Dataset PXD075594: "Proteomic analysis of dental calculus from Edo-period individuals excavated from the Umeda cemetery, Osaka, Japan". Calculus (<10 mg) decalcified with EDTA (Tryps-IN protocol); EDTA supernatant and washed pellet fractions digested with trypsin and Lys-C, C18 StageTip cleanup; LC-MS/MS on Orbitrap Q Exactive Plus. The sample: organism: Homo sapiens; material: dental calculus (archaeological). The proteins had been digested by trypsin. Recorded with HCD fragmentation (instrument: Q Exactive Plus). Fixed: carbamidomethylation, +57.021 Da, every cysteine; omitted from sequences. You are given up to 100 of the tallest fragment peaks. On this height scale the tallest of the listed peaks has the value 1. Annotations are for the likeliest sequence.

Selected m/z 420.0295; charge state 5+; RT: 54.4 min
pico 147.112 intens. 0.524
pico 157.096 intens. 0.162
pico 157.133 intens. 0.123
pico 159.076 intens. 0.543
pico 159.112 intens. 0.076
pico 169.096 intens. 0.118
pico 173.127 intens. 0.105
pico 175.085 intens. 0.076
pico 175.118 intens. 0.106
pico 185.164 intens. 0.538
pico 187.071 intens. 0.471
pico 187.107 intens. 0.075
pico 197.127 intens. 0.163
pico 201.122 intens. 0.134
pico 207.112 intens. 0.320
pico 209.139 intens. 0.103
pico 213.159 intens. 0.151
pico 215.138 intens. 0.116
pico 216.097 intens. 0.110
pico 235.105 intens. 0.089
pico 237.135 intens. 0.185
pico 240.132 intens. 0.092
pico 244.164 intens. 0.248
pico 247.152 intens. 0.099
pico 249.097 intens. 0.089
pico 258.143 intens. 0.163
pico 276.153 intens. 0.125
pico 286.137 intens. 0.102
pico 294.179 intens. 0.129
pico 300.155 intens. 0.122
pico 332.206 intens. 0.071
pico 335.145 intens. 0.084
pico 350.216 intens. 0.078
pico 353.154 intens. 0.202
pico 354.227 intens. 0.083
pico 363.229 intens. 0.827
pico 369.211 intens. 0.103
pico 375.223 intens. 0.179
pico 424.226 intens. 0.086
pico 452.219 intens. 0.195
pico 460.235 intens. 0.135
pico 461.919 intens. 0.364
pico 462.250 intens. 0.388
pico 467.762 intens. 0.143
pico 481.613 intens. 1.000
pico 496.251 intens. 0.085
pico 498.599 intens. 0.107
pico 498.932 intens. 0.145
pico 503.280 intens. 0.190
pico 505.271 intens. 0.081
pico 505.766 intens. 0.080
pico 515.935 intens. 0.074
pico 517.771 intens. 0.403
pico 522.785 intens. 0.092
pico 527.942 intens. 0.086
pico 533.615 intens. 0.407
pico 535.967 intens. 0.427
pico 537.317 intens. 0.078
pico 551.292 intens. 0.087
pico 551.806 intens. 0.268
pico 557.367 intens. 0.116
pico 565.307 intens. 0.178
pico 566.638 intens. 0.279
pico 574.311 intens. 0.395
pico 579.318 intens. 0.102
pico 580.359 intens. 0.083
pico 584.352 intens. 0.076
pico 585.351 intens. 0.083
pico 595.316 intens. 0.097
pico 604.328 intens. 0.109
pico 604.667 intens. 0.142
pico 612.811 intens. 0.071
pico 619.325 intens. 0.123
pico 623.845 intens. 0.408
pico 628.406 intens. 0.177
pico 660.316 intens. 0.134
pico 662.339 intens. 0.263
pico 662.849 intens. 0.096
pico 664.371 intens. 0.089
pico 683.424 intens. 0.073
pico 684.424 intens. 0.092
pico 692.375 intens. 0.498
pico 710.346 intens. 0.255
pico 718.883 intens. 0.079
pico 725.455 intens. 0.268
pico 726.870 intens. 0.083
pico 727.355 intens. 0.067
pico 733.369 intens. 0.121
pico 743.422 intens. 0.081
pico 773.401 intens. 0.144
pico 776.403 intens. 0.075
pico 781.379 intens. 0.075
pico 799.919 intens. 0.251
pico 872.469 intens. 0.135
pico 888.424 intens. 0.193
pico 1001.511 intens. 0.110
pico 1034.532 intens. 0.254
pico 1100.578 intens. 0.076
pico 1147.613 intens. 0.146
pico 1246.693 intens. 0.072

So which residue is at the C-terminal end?
Lysine (K).

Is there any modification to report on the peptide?
No modifications to list.

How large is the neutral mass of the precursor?
2095.111 Da, i.e. (m/z − 1.00728) × 5.

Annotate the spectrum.
147.112 y1, 276.153 y2, 375.223 y3, 781.379 y7, 1034.532 y9, 517.771 y9 2+, 1147.613 y10, 574.311 y10 2+, 1246.693 y11, 623.845 y11 2+, 692.375 y12 2+, 461.919 y12 3+, 799.919 y14 2+, 533.615 y14 3+, 566.638 y15 3+, 604.328 y16 3+, 157.096 b2, 286.137 b3, 460.235 y8-H2O 2+, 565.307 y10-H2O 2+, 258.143 a3, 300.155 GEL internal, 335.145 SQH-H2O internal, 350.216 HVI internal, 353.154 SQH internal, 452.219 VSQH internal, 660.316 PRPHGD internal, 462.250 y12 3+ iso1, 604.667 y16 3+ iso1

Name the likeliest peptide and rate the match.
VGELVSQHVIPRPHGDVEK (99%)

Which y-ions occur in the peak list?
y1, y2, y3, y7, y9, y10, y11, y12, y14, y15 and y16.